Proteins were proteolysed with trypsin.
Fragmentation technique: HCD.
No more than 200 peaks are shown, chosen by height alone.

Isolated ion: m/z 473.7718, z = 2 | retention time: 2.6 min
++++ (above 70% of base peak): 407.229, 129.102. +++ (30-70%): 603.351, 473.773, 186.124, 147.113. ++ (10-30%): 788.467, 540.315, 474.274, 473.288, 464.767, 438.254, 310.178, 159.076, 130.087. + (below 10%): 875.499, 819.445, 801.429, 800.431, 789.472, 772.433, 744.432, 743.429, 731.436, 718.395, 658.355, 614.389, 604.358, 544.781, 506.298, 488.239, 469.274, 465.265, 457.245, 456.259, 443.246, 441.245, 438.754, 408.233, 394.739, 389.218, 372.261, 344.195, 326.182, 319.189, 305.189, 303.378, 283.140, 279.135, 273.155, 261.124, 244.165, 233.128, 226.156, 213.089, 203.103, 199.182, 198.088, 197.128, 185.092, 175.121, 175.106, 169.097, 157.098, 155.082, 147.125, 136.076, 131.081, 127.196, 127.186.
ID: ASGKPVPYK (very high, 99%)
Mods: none
Error: +0.7 ppm
Cleavages seen: 7 of 8
Residues the ladder does not order: G3-K4
Assignments: 129.102 y1-18; 130.087 y1-17; 131.081 a2; 136.076 Y immonium; 147.113 y1; 159.076 b2; 186.124 internal GK; 197.128 internal PV; 198.088 b3-18; 226.156 internal KP; 233.128 internal PY-28; 261.124 internal PY; 273.155 internal SGK; 310.178 y2; 319.189 b7(2+); 326.182 b4-18; 344.195 b4; 389.218 y3-18; 394.739 y7(2+); 407.229 y3; 408.233 y3 iso1; 438.254 y8(2+); 438.754 y8(2+) iso1; 441.245 b5; 457.245 internal PVPY; 464.767 precursor-18(2+); 465.265 precursor-18(2+) iso1; 473.773 precursor(2+); 474.274 precursor(2+) iso1; 506.298 y4; 540.315 b6; 603.351 y5; 604.358 y5 iso1; 772.433 a8; 788.467 y7; 789.472 y7 iso1; 800.431 b8; 801.429 b8 iso1; 875.499 y8